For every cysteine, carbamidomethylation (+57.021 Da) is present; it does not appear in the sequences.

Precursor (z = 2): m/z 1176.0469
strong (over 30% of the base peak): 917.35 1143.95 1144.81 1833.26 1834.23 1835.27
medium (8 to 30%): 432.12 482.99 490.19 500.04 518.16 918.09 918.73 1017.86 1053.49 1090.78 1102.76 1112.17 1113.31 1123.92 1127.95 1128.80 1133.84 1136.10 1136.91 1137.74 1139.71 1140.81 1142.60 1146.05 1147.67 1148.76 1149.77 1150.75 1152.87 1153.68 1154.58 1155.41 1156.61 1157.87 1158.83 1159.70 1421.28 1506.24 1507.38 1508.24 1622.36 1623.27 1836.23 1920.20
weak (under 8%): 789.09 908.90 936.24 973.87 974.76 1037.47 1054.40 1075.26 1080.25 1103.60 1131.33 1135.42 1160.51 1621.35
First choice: GLM[Oxidation]SIPDDGTTSSHFIEDWVK (confident, 99%)
Formula: C103H155N25O36S
Mass error: +0.2 ppm
Matched intensity: 28%
Observed mass: 2350.079 Da
Order not shown by the fragments: L2-M3, S4-I5, P6-D18, W19-K21
Ion assignments: y16 (1834.23), y9-NH3 (1143.95), y16+i (1835.27), y16^2 (917.35), b18 (1920.20), y20^2 (1147.67), y18^2 (1017.86), y7-H2O (918.73), y16-H2O^2 (908.90)

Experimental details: Proteins were subjected to digestion with trypsin. Which fragmentation method? CID. Fragment tolerance: 0.5 m/z.